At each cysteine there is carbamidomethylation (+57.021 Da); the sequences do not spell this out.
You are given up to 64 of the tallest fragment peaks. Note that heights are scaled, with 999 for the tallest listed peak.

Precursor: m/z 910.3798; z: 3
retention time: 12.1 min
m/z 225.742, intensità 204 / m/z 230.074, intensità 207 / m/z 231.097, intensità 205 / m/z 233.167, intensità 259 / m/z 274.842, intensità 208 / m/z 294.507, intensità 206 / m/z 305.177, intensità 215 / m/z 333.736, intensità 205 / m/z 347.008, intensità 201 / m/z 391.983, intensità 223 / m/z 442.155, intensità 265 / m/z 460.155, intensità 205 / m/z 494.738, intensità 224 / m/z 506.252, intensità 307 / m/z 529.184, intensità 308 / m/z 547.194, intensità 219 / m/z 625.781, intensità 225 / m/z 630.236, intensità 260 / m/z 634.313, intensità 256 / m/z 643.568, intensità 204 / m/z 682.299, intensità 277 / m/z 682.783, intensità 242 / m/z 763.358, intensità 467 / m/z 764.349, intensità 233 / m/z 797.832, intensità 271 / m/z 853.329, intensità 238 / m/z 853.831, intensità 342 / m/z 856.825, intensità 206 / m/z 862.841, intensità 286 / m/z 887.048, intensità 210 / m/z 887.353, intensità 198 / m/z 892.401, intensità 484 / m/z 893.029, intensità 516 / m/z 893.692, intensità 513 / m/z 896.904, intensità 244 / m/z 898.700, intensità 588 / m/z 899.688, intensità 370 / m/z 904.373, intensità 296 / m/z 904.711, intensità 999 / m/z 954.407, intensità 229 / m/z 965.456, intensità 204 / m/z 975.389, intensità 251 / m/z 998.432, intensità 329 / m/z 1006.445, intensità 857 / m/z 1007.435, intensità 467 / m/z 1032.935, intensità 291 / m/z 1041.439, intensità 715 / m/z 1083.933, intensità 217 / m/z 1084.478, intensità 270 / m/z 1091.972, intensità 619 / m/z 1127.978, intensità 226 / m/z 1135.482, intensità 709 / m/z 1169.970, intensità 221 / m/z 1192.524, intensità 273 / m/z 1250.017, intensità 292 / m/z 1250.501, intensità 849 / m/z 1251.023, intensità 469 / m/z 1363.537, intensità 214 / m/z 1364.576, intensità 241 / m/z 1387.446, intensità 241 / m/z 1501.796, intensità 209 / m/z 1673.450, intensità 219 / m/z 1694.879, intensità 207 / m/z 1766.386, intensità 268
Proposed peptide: ETDNSTSSDKETANNENEEQNSGTK 99%
Molecular formula: C103H165N33O54; Precursor error: -0.1 ppm; Matched intensity: 49%; Cleavages seen: 14 of 24; Precursor neutral mass: 2728.118 Da; Order taken from the database: E1-T2, N4-S5, K10-A13, N21-S22, G23-K25
What each peak is: DN internal (230.074); b2 (231.097); y3 (305.177); b4-H2O (442.155); y5 (506.252); b5-H2O (529.184); b5 (547.194); b6-H2O (630.236); y6 (634.313); y12++ (682.299); y7 (763.358); b15++ (797.832); b16-H2O++ (853.329); b16-NH3++ (853.831); y8 (892.401); y16++ (896.904); precursor-H2O+++ (904.373); precursor-NH3+++ (904.711); y17++ (954.407); b18-NH3++ (975.389); y9 (1006.445); y19-NH3++ (1032.935); y19++ (1041.439); y20++ (1091.972); y10 (1135.482); y22++ (1192.524); y23++ (1250.017)

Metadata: The sample: run type: standard. Ions fragmented via HCD. Sample: chemically synthesised peptides.